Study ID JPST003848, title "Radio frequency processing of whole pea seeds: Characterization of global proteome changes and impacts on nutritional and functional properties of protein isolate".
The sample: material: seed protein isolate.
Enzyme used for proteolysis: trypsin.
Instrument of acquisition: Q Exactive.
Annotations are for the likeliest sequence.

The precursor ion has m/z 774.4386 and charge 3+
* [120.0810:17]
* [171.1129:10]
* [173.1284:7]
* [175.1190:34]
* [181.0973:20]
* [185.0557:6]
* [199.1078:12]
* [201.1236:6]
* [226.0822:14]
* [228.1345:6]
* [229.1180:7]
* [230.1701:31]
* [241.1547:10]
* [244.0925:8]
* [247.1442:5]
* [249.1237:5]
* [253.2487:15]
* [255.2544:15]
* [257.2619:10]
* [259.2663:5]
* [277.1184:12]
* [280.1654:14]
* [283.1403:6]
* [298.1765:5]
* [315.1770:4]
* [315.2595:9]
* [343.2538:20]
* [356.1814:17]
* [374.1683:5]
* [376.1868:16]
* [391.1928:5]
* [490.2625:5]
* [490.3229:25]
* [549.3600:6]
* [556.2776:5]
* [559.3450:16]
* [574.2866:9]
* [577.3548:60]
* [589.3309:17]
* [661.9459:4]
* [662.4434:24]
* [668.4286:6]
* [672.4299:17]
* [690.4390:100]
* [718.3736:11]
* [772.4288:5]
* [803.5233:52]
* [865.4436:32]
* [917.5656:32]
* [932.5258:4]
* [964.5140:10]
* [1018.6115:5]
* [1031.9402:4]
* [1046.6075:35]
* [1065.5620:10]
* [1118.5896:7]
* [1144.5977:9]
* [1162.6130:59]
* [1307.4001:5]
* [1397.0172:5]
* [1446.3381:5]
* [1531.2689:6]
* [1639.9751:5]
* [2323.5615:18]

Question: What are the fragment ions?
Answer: 690.4390 b4, 577.3548 b3, 1162.6130 y10, 803.5233 b5, 1046.6075 b7, 175.1190 y1, 917.5656 b6, 865.4436 y7, 230.1701 tag ion, 490.3229 b2, 662.4434 a4, 343.2538 b1, 181.0973 int. PT-18, 672.4299 b4-18, 589.3309 y5, 120.0810 immonium F, 559.3450 b3-18, 376.1868 int. VFE, 226.0822 int. NE-18, 280.1654 int. PTV-18, 199.1078 int. PT, 277.1184 int. FE, 718.3736 y6, 1065.5620 y9, 964.5140 y8, 171.1129 int. PT-28, 574.2866 int. PTVFE, 315.2595 a1, 1144.5977 y10-18, 244.0925 int. NE, 229.1180 int. EV, 173.1284 int. SL-28, 228.1345 int. IN, 549.3600 a3, 201.1236 int. SL, 1018.6115 a7, 374.1683 y3-17, 298.1765 int. PTV, 247.1442 int. VF, 490.2625 y4, 249.1237 int. FE-28, 391.1928 y3

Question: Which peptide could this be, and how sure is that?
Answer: (+229.16)-LFSLINELPTVFEVVTDR
Certainty: 99%
Other possibilities: none in contention

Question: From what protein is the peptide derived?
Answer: PHD finger protein ALFIN-LIKE (KIW84_076707, A0A9D4ZZU5, Pisum sativum), residues 119 to 136 (shared; other genes: 1).

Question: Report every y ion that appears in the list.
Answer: y1, y3, y4, y5, y6, y7, y8, y9 and y10.

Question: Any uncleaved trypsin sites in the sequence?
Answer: It has none.

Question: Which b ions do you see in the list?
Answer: b1, b2, b3, b4, b5, b6 and b7.